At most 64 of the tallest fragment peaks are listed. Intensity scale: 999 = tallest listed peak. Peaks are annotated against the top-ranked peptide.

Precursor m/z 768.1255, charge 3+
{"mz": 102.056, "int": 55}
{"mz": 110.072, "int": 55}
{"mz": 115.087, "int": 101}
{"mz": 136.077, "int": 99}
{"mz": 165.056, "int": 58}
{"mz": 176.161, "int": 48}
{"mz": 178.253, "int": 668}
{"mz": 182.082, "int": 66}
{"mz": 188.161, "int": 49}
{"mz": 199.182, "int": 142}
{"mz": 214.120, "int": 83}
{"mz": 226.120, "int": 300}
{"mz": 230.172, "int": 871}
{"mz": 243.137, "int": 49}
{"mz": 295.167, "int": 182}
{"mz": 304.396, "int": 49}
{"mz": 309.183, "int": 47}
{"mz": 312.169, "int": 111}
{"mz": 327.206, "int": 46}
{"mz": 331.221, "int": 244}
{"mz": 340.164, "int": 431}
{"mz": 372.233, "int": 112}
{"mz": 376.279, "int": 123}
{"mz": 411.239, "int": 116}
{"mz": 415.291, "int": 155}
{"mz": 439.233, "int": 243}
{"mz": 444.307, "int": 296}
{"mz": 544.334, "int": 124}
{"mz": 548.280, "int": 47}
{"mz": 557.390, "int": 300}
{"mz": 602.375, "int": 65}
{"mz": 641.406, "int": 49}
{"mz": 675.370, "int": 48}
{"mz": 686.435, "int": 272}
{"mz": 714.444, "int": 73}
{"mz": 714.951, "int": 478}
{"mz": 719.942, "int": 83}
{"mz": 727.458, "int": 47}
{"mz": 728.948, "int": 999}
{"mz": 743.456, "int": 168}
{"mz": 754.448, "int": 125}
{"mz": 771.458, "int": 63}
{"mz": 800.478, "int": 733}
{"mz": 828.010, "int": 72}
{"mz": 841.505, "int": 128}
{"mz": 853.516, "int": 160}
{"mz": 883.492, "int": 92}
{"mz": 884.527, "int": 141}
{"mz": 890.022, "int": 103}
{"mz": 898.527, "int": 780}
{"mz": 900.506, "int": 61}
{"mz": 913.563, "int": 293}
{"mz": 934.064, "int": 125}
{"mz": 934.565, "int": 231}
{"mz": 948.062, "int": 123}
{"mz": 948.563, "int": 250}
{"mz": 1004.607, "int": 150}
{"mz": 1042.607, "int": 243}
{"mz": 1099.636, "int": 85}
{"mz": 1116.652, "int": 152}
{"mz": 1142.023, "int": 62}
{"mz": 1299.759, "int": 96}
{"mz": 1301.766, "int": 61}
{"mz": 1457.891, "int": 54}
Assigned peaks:
immonium E: 102.056
immonium Y: 136.077
y1: 182.082
int(NV): 214.120
int(PQ): 226.120
intact tag: 230.172
int(LE): 243.137
y2: 295.167
int(NVL): 327.206
b1: 331.221
int(PQN): 340.164
int(GK(tmt)): 415.291
int(PQNV): 439.233
b2: 444.307
int(EGK(tmt)): 544.334
b3: 557.390
y8²⁺: 602.375
b4: 686.435
b10-H2O²⁺: 719.942
b10²⁺: 728.948
b5: 743.456
y12-H2O²⁺: 771.458
b6: 800.478
b12²⁺: 841.505
b13²⁺: 898.527
b7: 913.563
b14²⁺: 948.062
b14²⁺ M+1: 948.563
b15²⁺: 1004.607
b8: 1042.607
b9: 1099.636
Candidate sequences:
1. (tmt)-TLLEGGLEGK(tmt)PQNVLIY 99%
Chemical formula: C100[13C]8H178N22[15N]2O30; Calculated monoisotopic mass: 2301.3350 Da; Intensity explained: 67%; Bonds covered: 15 of 16; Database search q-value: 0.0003; From protein: AAA+ ATPase domain-containing protein (Dhaf_3284, B8G2F2); Location: 336-352; Neutral mass: 2301.355 Da; Order not shown by the fragments: P11-Q12

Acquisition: Derived from Desulfitobacterium hafniense DCB-2. Experimental condition: strain: DCB-2; material: cells; extract: OFF-Gel peptide fraction; fraction: 02. Digestion was done with trypsin. How were the spectra acquired? On Orbitrap Fusion Lumos, using HCD.